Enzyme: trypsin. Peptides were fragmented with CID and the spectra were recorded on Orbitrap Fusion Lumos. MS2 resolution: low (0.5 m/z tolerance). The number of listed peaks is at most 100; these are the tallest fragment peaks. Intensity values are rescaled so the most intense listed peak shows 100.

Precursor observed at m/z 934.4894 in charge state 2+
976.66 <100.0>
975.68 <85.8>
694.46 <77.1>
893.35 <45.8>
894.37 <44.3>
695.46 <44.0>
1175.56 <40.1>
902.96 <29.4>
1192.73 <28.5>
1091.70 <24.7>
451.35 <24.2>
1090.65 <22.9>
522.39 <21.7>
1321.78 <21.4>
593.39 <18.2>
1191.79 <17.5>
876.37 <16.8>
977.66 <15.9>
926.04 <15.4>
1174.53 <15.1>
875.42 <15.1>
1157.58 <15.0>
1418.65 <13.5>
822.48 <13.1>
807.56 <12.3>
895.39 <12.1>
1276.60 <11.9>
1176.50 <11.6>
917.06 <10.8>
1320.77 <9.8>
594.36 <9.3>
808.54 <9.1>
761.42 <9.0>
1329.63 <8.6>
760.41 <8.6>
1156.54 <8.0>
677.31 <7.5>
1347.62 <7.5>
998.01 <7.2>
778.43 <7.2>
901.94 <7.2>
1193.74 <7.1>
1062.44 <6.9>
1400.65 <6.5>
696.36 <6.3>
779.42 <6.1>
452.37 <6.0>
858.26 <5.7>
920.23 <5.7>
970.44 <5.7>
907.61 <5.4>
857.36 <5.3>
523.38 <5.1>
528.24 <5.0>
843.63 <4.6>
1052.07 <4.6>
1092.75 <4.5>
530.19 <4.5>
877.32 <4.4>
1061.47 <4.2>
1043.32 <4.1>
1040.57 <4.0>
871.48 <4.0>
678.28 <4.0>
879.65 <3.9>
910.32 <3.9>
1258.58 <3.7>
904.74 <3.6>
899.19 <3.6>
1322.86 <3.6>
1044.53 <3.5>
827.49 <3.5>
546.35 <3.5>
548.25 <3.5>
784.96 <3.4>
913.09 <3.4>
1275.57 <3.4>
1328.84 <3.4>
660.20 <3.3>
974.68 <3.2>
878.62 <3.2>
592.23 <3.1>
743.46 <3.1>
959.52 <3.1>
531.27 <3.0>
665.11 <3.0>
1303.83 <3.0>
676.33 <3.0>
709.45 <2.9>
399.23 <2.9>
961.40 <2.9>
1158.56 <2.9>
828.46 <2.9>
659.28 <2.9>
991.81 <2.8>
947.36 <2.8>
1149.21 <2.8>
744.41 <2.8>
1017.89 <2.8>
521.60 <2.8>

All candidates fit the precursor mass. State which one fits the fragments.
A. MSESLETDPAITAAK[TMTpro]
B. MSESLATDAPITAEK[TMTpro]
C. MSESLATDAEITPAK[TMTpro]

(A)
Matched b and y ions stand at 18 for A, 4 for B and 5 for C.

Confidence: almost certain, 99%
Peak labels: 451.35 y1, 522.39 y2, 593.39 y3, 694.46 y4, 807.56 y5, 878.62 y6, 975.68 y7, 1090.65 y8, 1191.79 y9, 1320.77 y10, 548.25 b5, 677.31 b6, 778.43 b7, 893.35 b8, 1061.47 b10, 1174.53 b11, 1275.57 b12, 1303.83 y10-NH3, 530.19 b5-H2O, 659.28 b6-H2O, 760.41 b7-H2O, 875.42 b8-H2O, 1156.54 b11-H2O, 452.37 y1 13C, 523.38 y2 13C, 594.36 y3 13C, 678.28 b6 13C, 695.46 y4 13C